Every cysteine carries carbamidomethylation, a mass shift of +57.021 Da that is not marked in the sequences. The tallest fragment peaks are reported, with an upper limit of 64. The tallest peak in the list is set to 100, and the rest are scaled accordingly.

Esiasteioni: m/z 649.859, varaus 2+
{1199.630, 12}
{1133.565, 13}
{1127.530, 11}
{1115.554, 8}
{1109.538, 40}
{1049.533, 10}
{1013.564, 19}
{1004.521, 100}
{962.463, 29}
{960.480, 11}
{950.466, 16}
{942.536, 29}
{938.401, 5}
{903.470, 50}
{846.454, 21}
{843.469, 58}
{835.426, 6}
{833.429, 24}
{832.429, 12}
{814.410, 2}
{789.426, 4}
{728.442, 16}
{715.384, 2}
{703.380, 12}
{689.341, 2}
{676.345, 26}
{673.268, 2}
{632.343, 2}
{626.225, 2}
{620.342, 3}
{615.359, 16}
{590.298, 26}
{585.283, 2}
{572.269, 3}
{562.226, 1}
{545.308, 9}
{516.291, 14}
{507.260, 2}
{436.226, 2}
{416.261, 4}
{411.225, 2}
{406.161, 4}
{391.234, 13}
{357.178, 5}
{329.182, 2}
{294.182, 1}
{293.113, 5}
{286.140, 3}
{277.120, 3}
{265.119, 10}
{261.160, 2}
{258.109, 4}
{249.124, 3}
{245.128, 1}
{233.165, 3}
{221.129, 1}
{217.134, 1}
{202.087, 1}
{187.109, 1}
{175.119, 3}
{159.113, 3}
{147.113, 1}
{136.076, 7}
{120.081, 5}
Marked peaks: 175.119 [y1], 258.109 [internal-GEA], 286.140 [b3], 329.182 [a4], 357.178 [b4], 516.291 [y5], 615.359 [y6], 728.442 [y7], 843.469 [y8], 942.536 [y9], 1013.564 [y10], 1199.630 [y12]
Match: VGEAVDIVGQVGR
Confidence in the match: 99%
Next best: none
Modifications: none
Molecular formula: C55H95N17O19
Theoretical neutral mass: 1297.6990 Da
Share of listed intensity explained: 25%
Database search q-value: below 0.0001
Observed mass: 1297.703 Da
Stretches of unproven order: G2-E3, G9-G12

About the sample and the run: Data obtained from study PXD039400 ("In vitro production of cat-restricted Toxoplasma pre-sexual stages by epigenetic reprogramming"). The study's record names Homo sapiens and Toxoplasma gondii RH. The sample: strain: RH AP2XII-1 mAID / AP2XI-2 mAID; material: infected human foreskin fibroblast cells; genotype: AP2XII-1 and AP2XI-2 conditional double knockdown (auxin-inducible degron); treatment: indole-3-acetic acid (AP2 depletion); time: 48 h; medium: DMEM with 10% fetal bovine serum. Digestion protease: trypsin. Source instrument: Q Exactive HF.